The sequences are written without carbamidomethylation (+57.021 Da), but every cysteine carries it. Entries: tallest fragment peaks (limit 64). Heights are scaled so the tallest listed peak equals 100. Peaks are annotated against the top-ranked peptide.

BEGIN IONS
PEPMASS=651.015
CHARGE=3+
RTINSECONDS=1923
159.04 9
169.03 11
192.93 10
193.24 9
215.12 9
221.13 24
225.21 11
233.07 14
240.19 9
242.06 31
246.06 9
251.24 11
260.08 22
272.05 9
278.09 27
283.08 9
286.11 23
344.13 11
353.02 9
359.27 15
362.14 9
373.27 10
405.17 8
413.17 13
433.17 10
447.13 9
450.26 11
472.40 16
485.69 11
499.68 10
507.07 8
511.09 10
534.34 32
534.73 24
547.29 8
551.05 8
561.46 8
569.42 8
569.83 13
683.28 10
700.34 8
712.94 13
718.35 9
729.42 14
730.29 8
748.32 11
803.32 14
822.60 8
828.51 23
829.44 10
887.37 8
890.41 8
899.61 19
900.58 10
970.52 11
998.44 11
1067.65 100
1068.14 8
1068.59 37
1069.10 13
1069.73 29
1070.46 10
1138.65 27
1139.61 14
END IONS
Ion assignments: y10 (1067.65), y10²⁺ (534.34), y11 (1138.65), b3 (278.09), b2 (221.13), y7 (828.51), b3-H2O (260.08), y8 (899.61), y4 (472.40), y3 (359.27), y6 (729.42), y11 13C (1139.61), a4 (413.17), y11²⁺ (569.83), y9 (970.52), y8²⁺ or y13-H2O³⁺ (450.26), y7 13C (829.44), y8 13C (900.58), y2 (246.06), y6 13C (730.29), b7 (700.34)
Rank 1: YGGYSGDLAPAAVKELLAR [almost certain, 99%]
Theoretical neutral mass: 1950.0211 Da; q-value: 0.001; Taxon: Chlamydomonas reinhardtii; Precursor neutral mass: 1950.023 Da; Residues the ladder does not order: Y1-G2, Y4-D7, K14-E15, A18-R19

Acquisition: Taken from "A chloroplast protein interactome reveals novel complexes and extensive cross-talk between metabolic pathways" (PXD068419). In terms of species, the sample is from Chlamydomonas reinhardtii. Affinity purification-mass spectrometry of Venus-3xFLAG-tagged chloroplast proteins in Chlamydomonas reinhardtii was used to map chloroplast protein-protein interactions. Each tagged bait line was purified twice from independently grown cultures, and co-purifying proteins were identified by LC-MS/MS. Experimental condition: material: cells; genotype: expressing Venus-3xFLAG-tagged chloroplast protein; treatment: anti-FLAG affinity purification; medium: TP medium, air bubbling, 150 umol photons m-2 s-1 light; extract: FLAG pull-down eluate, in-gel tryptic digest. The digesting enzyme was trypsin. These spectra were measured on Orbitrap Fusion Lumos. Low-resolution MS/MS; allow 0.5 m/z on fragment masses.